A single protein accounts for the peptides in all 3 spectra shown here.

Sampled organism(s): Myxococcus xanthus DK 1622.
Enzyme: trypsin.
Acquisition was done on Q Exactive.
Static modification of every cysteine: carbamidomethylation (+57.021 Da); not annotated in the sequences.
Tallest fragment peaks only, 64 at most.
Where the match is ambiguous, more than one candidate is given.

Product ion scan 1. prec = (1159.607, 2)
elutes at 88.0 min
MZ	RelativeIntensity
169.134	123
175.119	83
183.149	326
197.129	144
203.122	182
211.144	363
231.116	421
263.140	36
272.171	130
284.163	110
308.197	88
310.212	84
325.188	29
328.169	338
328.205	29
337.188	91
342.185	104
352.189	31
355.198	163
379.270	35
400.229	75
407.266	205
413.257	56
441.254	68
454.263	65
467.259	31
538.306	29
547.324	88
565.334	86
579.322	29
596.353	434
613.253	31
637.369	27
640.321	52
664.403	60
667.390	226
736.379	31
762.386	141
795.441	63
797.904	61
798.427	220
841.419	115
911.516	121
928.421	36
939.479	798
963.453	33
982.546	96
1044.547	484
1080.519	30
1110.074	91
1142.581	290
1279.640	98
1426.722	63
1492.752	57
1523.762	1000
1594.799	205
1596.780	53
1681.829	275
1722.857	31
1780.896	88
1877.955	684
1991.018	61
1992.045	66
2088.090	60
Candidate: VMPLPVSAPFHCALMAPVQPR
Confidence in the match: 99%
Not ruled out: none found
Ion assignments: 175.119 = y1, 272.171 = y2, 400.229 = y3, 596.353 = y5, 667.390 = y6, 798.427 = y7, 911.516 = y8, 982.546 = y9, 1142.581 = y10, 1279.640 = y11, 640.321 = y11^2, 1426.722 = y12, 1523.762 = y13, 762.386 = y13^2, 1594.799 = y14, 797.904 = y14^2, 1681.829 = y15, 841.419 = y15^2, 1780.896 = y16, 1877.955 = y17, 939.479 = y17^2, 1991.018 = y18, 2088.090 = y19, 1044.547 = y19^2, 1110.074 = y20^2, 231.116 = b2, 328.169 = b3, 441.254 = b4, 538.306 = b5, 637.369 = b6, 795.441 = b8, 1722.857 = b16, 579.322 = y5-NH3, 203.122 = a2, 413.257 = a4, 169.134 = internal-PV-CO, 183.149 = internal-PL-CO, 197.129 = internal-PV, 211.144 = internal-PL, 284.163 = internal-PVS, 308.197 = internal-PLP, 310.212 = internal-LPV, 325.188 = internal-PVQ, 342.185 = internal-MPL, 355.198 = internal-PVSA, 407.266 = internal-PLPV, 565.334 = internal-PLPVSA, 613.253 = internal-PFHCA

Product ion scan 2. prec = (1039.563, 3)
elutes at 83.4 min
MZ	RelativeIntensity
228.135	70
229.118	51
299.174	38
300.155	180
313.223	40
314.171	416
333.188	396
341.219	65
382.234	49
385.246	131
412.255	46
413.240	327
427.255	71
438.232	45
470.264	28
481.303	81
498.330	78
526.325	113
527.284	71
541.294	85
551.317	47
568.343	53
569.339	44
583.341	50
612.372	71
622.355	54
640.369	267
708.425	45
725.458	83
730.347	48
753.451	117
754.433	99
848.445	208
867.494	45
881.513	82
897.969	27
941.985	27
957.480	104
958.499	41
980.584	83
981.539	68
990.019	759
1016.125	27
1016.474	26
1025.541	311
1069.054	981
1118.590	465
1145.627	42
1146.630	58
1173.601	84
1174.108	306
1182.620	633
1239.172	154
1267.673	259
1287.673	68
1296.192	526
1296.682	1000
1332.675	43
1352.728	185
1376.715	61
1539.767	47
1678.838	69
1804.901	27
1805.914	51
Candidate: LAEVLGGIQVSAPSVPVVTNVEARPNADASR
Confidence in the match: 99%
Not ruled out: none found
Ion assignments: 333.188 = y3, 730.347 = y7, 957.480 = y9, 848.445 = y16^2, 897.969 = y17^2, 990.019 = y19^2, 1025.541 = y20^2, 1069.054 = y21^2, 1118.590 = y22^2, 1182.620 = y23^2, 1239.172 = y24^2, 1267.673 = y25^2, 1296.192 = y26^2, 1352.728 = y27^2, 314.171 = b3, 413.240 = b4, 526.325 = b5, 583.341 = b6, 640.369 = b7, 753.451 = b8, 881.513 = b9, 980.584 = b10, 1678.838 = y16-NH3, 1174.108 = y23-NH3^2, 1287.673 = y26-NH3^2, 622.355 = b7-H2O, 385.246 = a4, 498.330 = a5, 612.372 = a7, 725.458 = a8, 228.135 = internal-QV, 229.118 = internal-EV, 299.174 = internal-GIQ, 300.155 = internal-AEV, 341.219 = internal-IQV, 1296.682 = y26^2 iso1

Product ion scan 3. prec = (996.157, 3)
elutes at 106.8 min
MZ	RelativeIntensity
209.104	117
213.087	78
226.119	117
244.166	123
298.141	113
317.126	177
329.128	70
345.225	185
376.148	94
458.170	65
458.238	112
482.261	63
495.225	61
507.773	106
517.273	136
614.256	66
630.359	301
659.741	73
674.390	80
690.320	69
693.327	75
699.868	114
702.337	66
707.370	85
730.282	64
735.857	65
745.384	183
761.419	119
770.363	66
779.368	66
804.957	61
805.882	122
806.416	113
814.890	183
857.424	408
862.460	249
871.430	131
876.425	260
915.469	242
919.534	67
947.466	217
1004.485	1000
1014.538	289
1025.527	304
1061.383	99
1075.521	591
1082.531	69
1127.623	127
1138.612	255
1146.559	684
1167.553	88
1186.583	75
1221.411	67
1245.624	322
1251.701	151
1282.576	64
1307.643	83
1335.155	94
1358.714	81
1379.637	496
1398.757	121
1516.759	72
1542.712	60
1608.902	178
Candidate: GPAPSFVAGHSLGEYSALVAAGAMDLGDAVR
Confidence in the match: 90%
Not ruled out: none found
Ion assignments: 345.225 = y3, 517.273 = y5, 630.359 = y6, 745.384 = y7, 876.425 = y8, 947.466 = y9, 1004.485 = y10, 1075.521 = y11, 1146.559 = y12, 1245.624 = y13, 1358.714 = y14, 226.119 = b3, 1307.643 = b14, 735.857 = b15^2, 779.368 = b16^2, 814.890 = b17^2, 871.430 = b18^2, 770.363 = b16-H2O^2, 805.882 = b17-H2O^2
Likely co-fragmented peptide: GVCPAEWMDSEDPLFILYTSGSTGKPK [z=3] - 244.166 = y2, 317.126 = b3, 761.419 = y8, 862.460 = y9, 1025.527 = y10, 1138.612 = y11, 1251.701 = y12, 1398.757 = y13, 1608.902 = y15

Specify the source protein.
Malonyl CoA-acyl carrier protein transacylase (fabD, Q1D340).

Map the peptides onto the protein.
GPAPSFVAGHSLGEYSALVAAGAMDLGDAVR (81-111), VMPLPVSAPFHCALMAPVQPR (190-210), LAEVLGGIQVSAPSVPVVTNVEARPNADASR (211-241).

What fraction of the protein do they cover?
A total of 83 of 313 residues (27%).